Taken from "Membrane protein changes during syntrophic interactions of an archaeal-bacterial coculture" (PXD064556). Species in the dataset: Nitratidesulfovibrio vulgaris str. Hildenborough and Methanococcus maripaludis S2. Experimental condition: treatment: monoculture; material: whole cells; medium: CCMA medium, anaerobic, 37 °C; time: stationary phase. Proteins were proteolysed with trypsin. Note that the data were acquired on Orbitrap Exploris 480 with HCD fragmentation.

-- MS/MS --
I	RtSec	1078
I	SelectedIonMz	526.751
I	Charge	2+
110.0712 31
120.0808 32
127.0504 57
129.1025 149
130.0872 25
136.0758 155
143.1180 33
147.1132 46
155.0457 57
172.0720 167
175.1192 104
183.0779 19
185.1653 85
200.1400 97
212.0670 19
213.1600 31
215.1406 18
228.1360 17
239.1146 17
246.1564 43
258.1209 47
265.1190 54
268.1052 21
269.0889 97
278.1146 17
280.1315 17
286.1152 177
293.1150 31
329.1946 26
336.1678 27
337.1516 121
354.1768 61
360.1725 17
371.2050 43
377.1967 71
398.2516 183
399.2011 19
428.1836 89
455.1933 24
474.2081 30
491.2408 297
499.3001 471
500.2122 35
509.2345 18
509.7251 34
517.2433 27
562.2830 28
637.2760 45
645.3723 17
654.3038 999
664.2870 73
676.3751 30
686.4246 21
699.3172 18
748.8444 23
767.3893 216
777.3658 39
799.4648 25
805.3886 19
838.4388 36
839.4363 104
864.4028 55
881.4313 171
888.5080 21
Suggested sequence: GNNIYNMAR
Confidence in the match: secure, 99%
Not ruled out: none found
PTMs: none
Formula: C43H69N15O14S
Matched intensity: 56%
Source protein: H+-transporting two-sector ATPase, A subunit (MMP0408, Q6M063)
Residues: 58-66
Organism: Methanococcus maripaludis
Neutral mass: 1051.487 Da
Residues the ladder does not order: G1-N2
Annotation: 654.3038 y5+, 491.2408 y4+, 767.3893 y6+, 286.1152 b3+, 881.4313 y7+, 172.0720 b2+, 136.0758 Imm-Y, 175.1192 y1+, 269.0889 b3-NH3+, 200.1400 int. NI-CO, 377.1967 y3+, 155.0457 b2-NH3+, 864.4028 y7-NH3+, 258.1209 a3+, 637.2760 y5-NH3+, 246.1564 y2+, 371.2050 a4+, 268.1052 b3-H2O+, 399.2011 b4+, 228.1360 int. NI, 360.1725 y3-NH3+, 278.1146 int. YN